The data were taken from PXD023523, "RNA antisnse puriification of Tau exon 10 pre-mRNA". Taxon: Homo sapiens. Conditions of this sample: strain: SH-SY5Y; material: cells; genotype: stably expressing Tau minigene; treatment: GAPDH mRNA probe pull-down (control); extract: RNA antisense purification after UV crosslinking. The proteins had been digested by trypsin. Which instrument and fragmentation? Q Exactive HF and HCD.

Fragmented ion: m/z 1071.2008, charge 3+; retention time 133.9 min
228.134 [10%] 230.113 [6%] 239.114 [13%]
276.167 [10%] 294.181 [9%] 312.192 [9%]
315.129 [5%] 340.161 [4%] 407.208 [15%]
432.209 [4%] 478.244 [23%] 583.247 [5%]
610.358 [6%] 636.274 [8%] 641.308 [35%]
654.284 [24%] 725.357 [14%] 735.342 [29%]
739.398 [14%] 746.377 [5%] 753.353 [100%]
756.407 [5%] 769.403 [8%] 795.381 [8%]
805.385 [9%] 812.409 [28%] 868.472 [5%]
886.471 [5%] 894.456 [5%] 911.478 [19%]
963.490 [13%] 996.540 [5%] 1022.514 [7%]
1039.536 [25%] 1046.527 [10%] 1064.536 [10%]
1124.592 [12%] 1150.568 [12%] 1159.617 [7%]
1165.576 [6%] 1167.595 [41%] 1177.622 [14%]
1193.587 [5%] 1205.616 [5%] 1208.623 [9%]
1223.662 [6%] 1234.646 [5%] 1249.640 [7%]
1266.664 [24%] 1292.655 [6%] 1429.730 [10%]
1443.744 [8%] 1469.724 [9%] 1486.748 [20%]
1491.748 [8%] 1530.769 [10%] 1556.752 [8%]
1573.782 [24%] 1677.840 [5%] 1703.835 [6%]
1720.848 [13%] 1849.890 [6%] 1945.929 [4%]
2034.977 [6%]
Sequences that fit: {"THTQDAVPLTLGQEFSGYVQQVK(+43.01)YAMTR": "90%"}
Formula: C141H219N39O45S
Calculated mass: 3210.5768 Da
Mass error: +1.2 ppm
Intensity explained: 84%
Cleavages seen: 23 of 27
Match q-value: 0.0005
Protein match: Fumarate hydratase, mitochondrial (FH, P07954)
Protein's organism: Homo sapiens
Neutral mass: 3210.581 Da
Interpreted peaks: 753.353 [b7] | 1167.595 [y9] | 641.308 [y5] | 735.342 [b7-H2O] | 812.409 [y6] | 1039.536 [y8] | 1266.664 [y10] | 1573.782 [y13] | 654.284 [b6] | 478.244 [y4] | 1486.748 [y12] | 911.478 [y7] | 407.208 [y3] | 725.357 [a7] | 1177.622 [b11] | 963.490 [b9] | 1720.848 [y14] | 239.114 [b2] | 1150.568 [y9-NH3] | 276.167 [y2] | 228.134 [internal VQ] | 1064.536 [b10] | 1046.527 [b10-H2O] | 1429.730 [y11] | 294.181 [internal PLT-H2O] | 312.192 [internal PLT] | 1469.724 [y12-NH3] | 1556.752 [y13-NH3] | 795.381 [y6-NH3] | 1491.748 [b14] | 636.274 [b6-H2O] | 1159.617 [b11-H2O] | 1022.514 [y8-NH3] | 1249.640 [y10-NH3] | 230.113 [internal TQ] | 1849.890 [y15] | 610.358 [internal PLTLGQ] | 2034.977 [y17] | 1703.835 [y14-NH3] | 583.247 [b5] | 1234.646 [b12] | 315.129 [internal QDA] | 746.377 [b14^2] | 894.456 [y7-NH3] | 340.161 [b3] | 1945.929 [b18]